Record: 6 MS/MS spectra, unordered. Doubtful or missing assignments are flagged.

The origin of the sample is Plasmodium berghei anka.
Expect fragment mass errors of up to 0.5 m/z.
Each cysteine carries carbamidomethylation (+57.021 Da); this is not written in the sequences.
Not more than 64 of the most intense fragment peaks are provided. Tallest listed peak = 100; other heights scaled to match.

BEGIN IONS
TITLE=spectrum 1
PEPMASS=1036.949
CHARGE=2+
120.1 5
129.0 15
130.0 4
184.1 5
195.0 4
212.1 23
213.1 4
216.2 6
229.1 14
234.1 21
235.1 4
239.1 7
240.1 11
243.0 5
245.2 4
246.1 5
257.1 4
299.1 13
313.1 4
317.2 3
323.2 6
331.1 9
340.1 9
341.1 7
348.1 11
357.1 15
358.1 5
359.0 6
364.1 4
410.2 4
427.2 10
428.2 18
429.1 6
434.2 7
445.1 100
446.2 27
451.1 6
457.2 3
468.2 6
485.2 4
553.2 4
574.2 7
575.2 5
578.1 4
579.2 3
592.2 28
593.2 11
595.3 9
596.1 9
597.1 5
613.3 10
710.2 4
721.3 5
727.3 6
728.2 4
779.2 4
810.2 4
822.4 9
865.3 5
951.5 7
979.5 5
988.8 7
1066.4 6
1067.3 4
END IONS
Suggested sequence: NNQKQNS[Phospho]IDETEFPNSK (99%)
Peak assignments: 234.1 = y2 +SK; 348.1 = y3 +N; 445.1 = y4 +P; 592.2 = y5 +F; 721.3 = y6 +E; 822.4 = y7 +T; 951.5 = y8 +E; 1066.4 = y9 +D; 229.1 = b2 +NN; 357.1 = b3 +Q; 485.2 = b4 +K; 613.3 = b5 +Q; 727.3 = b6 +N; 129.0 = y1-H2O; 216.2 = y2-H2O; 331.1 = y3-NH3; 427.2 = y4-H2O; 428.2 = y4-NH3; 212.1 = b2-NH3; 340.1 = b3-NH3; 468.2 = b4-NH3; 595.3 = b5-H2O; 710.2 = b6-NH3; 457.2 = a4; 120.1 = imm F; 358.1 = b3+i; 429.1 = y4-NH3+i; 446.2 = y4+i; 593.2 = y5+i; 1067.3 = y9+i

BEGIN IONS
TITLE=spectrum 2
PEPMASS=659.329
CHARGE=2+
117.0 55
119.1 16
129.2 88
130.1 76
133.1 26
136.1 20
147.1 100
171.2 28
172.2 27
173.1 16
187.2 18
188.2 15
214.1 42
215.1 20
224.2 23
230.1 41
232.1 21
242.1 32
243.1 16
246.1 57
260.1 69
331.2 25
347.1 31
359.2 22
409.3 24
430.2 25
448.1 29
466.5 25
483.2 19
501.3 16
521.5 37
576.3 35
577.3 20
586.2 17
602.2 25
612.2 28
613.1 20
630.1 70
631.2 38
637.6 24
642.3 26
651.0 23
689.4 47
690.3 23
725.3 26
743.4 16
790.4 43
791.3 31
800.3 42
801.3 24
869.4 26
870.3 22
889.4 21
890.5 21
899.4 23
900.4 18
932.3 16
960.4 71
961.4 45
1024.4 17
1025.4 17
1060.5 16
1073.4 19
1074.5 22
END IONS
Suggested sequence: KN[Deamidated]ANFITST[Phospho]LK (30%); KN[Deamidated]ANFIT[Phospho]STLK (25%); KNAN[Deamidated]FITS[Phospho]TLK (25%); KN[Deamidated]ANFITS[Phospho]TLK (20%)
The doubt is over which residue is modified.
Peak assignments for the leading candidate: 147.1 = y1 +K; 260.1 = y2 +L; 889.4 = y7; 1074.5 = y9 +AN; 576.3 = b5; 689.4 = b6 +I; 790.4 = b7 +T; 129.2 = y1-H2O; 242.1 = y2-H2O; 430.2 = y4-H3PO4; 725.3 = y6-NH3; 586.2 = b10(2+) or y10-H2O(2+); 690.3 = b6+i

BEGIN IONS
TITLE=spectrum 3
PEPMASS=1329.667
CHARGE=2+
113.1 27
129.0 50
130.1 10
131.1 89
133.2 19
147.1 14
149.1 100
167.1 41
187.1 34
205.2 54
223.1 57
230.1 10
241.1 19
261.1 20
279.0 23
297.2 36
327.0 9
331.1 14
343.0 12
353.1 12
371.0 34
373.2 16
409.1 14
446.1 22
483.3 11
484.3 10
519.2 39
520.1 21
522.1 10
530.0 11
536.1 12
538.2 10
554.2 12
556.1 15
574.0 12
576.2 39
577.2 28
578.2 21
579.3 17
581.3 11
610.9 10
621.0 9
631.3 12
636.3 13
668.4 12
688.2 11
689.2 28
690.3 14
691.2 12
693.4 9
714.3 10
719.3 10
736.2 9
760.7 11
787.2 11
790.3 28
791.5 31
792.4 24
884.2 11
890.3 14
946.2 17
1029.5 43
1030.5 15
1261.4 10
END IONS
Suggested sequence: no peptide assigned

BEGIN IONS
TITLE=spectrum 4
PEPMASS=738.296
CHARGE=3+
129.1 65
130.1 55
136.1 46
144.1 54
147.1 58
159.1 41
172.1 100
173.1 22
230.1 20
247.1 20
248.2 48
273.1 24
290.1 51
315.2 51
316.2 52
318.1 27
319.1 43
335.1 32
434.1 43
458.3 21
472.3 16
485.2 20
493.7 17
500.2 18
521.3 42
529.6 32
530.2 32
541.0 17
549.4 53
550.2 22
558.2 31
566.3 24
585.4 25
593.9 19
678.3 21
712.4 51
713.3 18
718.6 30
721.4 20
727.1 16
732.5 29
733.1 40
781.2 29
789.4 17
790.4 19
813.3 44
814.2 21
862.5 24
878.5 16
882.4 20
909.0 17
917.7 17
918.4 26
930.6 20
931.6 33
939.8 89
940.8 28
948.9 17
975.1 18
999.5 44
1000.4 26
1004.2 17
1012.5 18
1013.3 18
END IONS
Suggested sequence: QY[Phospho]ANDN[Deamidated]GVDGVWTYDDATK (60%); QY[Phospho]AN[Deamidated]DNGVDGVWTYDDATK (20%); Q[Deamidated]Y[Phospho]ANDNGVDGVWTYDDATK (15%)
The doubt is over which residue is modified.
Peak assignments for the leading candidate: 147.1 = y1 +K; 248.2 = y2 +T; 319.1 = y3 +A; 434.1 = y4 +D; 712.4 = y6 +YD; 813.3 = y7 +T; 999.5 = y8 +W; 500.2 = y8(2+); 529.6 = b9(2+); 558.2 = b10(2+) +G; 129.1 = y1-H2O; 230.1 = y2-H2O; 549.4 = y5 or b10-H2O(2+); 732.5 = precursor-H2O(3+); 136.1 = imm Y; 159.1 = imm W; 713.3 = y6+i; 814.2 = y7+i; 1000.4 = y8+i

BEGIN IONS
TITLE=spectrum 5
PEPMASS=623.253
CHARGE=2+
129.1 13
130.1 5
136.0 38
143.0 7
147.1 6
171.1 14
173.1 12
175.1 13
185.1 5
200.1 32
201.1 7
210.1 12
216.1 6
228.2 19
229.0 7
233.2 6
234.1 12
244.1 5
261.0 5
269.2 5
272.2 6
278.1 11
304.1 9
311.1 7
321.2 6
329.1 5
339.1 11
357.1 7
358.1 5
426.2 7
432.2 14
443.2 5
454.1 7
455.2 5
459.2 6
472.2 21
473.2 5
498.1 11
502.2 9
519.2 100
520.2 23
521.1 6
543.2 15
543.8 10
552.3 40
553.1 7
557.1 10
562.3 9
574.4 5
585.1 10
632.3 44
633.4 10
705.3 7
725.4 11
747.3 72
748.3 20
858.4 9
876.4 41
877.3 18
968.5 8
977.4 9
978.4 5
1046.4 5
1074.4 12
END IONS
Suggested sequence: TS[Phospho]TEDISQER (70%); T[Phospho]STEDISQER (30%)
The doubt is over which residue is modified.
Peak assignments for the leading candidate: 175.1 = y1 +R; 304.1 = y2 +E; 432.2 = y3 +Q; 519.2 = y4 +S; 632.3 = y5 +I; 747.3 = y6 +D; 876.4 = y7 +E; 977.4 = y8 +T; 269.2 = b2 +TS[Phospho]; 502.2 = y4-NH3; 858.4 = y7-H2O; 1046.4 = y9-H3PO4; 171.1 = b2-H3PO4; 272.2 = b3-H3PO4; 520.2 = y4+i; 633.4 = y5+i; 748.3 = y6+i; 877.3 = y7+i; 978.4 = y8+i

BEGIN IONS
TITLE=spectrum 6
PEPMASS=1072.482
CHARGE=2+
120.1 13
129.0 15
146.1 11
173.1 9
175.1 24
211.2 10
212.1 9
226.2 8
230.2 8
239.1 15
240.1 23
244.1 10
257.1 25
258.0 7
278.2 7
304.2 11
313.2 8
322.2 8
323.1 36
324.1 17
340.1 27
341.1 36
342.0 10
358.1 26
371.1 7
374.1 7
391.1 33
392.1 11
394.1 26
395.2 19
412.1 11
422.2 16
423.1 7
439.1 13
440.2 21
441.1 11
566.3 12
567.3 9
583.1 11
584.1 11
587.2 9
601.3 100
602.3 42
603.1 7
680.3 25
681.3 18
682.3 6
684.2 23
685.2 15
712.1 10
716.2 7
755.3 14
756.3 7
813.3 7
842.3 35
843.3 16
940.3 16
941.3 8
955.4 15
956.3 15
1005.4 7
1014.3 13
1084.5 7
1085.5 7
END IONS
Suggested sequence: QQTVFEN[Deamidated]NEISAT[Phospho]PISER (95%)
Peak assignments: 175.1 = y1 +R; 304.2 = y2 +E; 391.1 = y3 +S; 601.3 = y5 +PI; 940.3 = y8 +SAT[Phospho]; 257.1 = b2 +QQ; 358.1 = b3 +T; 374.1 = y3-NH3; 684.2 = y6-H3PO4; 755.3 = y7-H3PO4; 842.3 = y8-H3PO4; 955.4 = y9-H3PO4; 1084.5 = y10-H3PO4; 239.1 = b2-H2O; 240.1 = b2-NH3; 340.1 = b3-H2O; 341.1 = b3-NH3; 439.1 = b4-H2O; 440.2 = b4-NH3; 587.2 = b5-NH3; 716.2 = b6-NH3; 120.1 = imm F; 392.1 = y3+i; 602.3 = y5+i; 756.3 = y7-H3PO4+i; 843.3 = y8-H3PO4+i; 941.3 = y8+i